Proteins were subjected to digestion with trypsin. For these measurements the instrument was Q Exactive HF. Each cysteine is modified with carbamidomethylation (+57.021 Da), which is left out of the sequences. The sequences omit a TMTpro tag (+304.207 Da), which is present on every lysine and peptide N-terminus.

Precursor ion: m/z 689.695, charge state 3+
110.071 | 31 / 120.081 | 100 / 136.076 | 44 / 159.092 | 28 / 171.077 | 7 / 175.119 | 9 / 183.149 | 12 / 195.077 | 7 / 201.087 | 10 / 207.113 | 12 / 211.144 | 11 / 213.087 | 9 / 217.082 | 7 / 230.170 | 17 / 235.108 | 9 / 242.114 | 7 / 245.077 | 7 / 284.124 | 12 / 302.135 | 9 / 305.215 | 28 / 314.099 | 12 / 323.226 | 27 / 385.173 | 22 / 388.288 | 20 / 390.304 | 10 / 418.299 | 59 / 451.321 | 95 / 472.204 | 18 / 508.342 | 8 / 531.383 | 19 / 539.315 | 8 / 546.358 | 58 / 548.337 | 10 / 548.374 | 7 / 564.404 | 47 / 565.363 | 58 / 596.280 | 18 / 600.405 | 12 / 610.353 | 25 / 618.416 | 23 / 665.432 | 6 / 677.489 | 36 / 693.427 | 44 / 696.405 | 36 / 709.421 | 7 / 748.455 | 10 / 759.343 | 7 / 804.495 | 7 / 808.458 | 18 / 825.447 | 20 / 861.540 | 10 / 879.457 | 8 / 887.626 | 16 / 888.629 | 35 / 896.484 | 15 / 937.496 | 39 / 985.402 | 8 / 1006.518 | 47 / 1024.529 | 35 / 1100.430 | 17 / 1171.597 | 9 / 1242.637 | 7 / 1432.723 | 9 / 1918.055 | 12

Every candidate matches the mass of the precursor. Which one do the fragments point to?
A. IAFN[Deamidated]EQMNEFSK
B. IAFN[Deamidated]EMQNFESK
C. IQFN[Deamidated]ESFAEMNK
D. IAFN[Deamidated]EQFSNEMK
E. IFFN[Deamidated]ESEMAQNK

IQFN[Deamidated]ESFAEMNK, choice C.

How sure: very high
Assigned peaks: immonium F = 120.081, internal-AE = 201.087, internal-SF-CO = 207.113, internal-ES = 217.082, internal-SF = 235.108, internal-N[Deamidated]E = 245.077, intact tag = 305.215, a1 = 390.304, b1 = 418.299, y1 = 451.321, b2 = 546.358, y2-NH3 = 548.337, y2 = 565.363, a3 = 665.432, b3 = 693.427, y3 = 696.405, b4 = 808.458, y4 = 825.447, y5-NH3 = 879.457, y5 = 896.484, b5 = 937.496, b6-H2O = 1006.518, b6 = 1024.529, b7 = 1171.597, b8 = 1242.637